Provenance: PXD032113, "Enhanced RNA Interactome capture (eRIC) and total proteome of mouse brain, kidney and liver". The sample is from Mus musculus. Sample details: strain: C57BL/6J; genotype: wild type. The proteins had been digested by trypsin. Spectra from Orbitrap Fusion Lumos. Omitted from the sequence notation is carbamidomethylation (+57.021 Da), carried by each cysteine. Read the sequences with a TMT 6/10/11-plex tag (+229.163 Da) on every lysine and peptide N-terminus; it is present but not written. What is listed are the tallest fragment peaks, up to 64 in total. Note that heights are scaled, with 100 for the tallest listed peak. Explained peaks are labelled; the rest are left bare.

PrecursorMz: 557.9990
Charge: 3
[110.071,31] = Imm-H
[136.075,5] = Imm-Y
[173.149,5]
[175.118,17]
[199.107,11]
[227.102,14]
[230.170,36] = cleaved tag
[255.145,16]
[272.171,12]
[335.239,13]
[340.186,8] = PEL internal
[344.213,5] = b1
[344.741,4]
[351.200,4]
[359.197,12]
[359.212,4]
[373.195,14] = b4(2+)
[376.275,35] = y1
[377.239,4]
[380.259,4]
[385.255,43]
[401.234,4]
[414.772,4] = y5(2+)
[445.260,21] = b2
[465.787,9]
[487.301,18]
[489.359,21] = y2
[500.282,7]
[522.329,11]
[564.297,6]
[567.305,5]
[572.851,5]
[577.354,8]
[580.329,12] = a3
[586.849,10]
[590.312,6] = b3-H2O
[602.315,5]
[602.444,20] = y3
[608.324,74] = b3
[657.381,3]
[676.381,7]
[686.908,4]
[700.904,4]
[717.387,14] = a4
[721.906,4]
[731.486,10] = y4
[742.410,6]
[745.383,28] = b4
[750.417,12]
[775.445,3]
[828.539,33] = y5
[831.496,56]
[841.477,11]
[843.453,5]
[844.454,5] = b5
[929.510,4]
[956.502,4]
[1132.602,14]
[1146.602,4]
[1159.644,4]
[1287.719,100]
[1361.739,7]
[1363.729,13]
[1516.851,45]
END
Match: NTYHVPELIK 0.99
Mods: only the fixed ones; Elemental formula: C72[13C]8H128N16[15N]2O20; Calculated monoisotopic mass: 1670.9761 Da; Precursor mass error: -0.6 ppm; Backbone bonds with an ion: 9 of 9; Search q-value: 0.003; Protein's organism: Mus musculus; Neutral mass: 1670.975 Da; Residues whose order the peaks leave open: none